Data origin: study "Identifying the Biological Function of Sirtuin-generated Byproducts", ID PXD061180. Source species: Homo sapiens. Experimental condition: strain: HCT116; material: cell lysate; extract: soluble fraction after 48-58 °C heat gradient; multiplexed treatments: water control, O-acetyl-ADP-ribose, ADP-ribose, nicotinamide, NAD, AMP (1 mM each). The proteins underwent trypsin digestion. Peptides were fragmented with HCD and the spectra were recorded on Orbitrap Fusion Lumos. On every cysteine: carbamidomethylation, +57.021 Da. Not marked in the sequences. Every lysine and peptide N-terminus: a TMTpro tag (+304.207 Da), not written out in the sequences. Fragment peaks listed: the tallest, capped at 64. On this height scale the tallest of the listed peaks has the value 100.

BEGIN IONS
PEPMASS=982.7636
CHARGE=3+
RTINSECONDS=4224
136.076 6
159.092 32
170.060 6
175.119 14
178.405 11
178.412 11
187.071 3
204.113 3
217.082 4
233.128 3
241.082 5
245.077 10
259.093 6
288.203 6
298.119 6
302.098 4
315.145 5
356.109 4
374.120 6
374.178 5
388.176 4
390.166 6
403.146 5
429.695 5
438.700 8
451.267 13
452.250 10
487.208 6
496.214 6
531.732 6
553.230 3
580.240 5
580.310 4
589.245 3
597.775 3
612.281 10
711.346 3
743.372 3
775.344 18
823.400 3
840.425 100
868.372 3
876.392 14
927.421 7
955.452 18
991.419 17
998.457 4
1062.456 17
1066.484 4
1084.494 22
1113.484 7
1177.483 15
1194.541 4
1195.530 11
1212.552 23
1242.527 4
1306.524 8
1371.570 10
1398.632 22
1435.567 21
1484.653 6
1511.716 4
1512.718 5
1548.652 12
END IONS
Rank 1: M[+15.9949]CYTDADEELWQEDPYEYIR - 0.99
Chemical formula: C123[13C]7H185N27[15N]2O45S2; Calculated monoisotopic mass: 2945.2696 Da; Protein: Importin-7 (IPO7, O95373); Species: Homo sapiens; Precursor neutral mass: 2945.269 Da; Stretches of unproven order: none
Marked peaks: y(1) at 175.119, y(2) at 288.203, y(3) at 451.267, y(4) at 580.310, y(5) at 743.372, y(6) at 840.425, y(7) at 955.452, y(8) at 1084.494, y(9) at 1212.552, y(10) at 1398.632, y(11) at 1511.716, b(1) at 452.250, b(2) at 612.281, b(3) at 775.344, b(4) at 876.392, b(5) at 991.419, b(6) at 1062.456, b(7) at 1177.483, b(8) at 1306.524, b(9) at 1435.567, b(10) at 1548.652, y(6)-NH3 at 823.400, y(8)-H2O at 1066.484, y(9)-H2O at 1194.541, y(9)-NH3 at 1195.530, y(9)-H2O++ at 597.775, b(3)-CH4SO at 711.346, b(5)-CH4SO at 927.421, b(6)-CH4SO at 998.457, b(7)-CH4SO at 1113.484, b(8)-CH4SO at 1242.527, b(9)-CH4SO at 1371.570, b(10)-CH4SO at 1484.653, int. DA at 187.071, int. TD at 217.082, int. EE-H2O at 241.082, int. DE at 245.077, int. EE at 259.093, int. DAD at 302.098, int. WQ at 315.145, int. DEE-H2O at 356.109, int. DEE at 374.120, int. PYE at 390.166, int. TDAD at 403.146, int. PYEY at 553.230, Imm-Y at 136.076, Imm-W at 159.092, y(11) isotope at 1512.718